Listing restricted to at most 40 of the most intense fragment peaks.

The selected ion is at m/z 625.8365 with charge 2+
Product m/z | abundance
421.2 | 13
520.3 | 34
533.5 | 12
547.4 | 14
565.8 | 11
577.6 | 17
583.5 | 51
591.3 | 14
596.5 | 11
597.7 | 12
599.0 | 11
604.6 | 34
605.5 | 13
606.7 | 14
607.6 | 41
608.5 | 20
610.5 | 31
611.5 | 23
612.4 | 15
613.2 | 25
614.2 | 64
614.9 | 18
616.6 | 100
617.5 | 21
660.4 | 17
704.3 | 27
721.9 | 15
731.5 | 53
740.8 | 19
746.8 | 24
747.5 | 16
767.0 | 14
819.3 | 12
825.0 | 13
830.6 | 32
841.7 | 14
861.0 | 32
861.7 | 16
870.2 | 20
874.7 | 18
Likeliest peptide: DSFAVALDTIAK 0.90
Modified residues: none
Chemical formula: C56H91N13O19
Monoisotopic mass: 1249.6554 Da
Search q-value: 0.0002
Residues whose order the peaks leave open: D1-A4, T9-K12
Peaks accounted for:
547.4,y5
660.4,y6
731.5,y7
830.6,y8
421.2,b4
520.3,b5
591.3,b6
704.3,b7
819.3,b8
616.6,parent-H2O++

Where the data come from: Organisms in this study: Bathymodiolus thermophilus and Bathymodiolus azoricus. Recorded for this sample: material: gill tissue. The digest was prepared with trypsin. Expect fragment mass errors of up to 0.5 m/z.